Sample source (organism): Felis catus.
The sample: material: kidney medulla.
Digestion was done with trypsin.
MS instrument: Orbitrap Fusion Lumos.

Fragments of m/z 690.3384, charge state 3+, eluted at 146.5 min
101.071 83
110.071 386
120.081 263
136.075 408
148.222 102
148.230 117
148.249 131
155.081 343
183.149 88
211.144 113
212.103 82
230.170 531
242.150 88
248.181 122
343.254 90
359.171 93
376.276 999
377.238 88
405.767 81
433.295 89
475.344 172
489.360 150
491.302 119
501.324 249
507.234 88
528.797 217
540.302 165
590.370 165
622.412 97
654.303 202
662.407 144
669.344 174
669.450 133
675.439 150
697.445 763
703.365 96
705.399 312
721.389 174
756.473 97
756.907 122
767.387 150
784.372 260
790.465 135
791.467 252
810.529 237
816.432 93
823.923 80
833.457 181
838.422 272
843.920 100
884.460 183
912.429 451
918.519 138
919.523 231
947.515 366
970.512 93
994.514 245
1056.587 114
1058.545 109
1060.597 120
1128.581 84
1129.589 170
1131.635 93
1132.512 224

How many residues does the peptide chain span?
Length: 15 residues.

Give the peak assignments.
m/z 101.07: imm. Q
m/z 120.08: imm. F
m/z 136.08: imm. Y
m/z 230.17: cleaved tag
m/z 377.24: b1
m/z 507.23: y4
m/z 540.30: b2
m/z 654.30: y5
m/z 669.34: b3
m/z 767.39: y6
m/z 784.37: b4
m/z 838.42: y7
m/z 912.43: b5
m/z 994.51: y9
m/z 1132.51: b7

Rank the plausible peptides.
[TMT6plex]-FYEDQYGVALFNSMR
ID confidence: 0.99

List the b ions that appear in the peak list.
b1, b2, b3, b4, b5 and b7.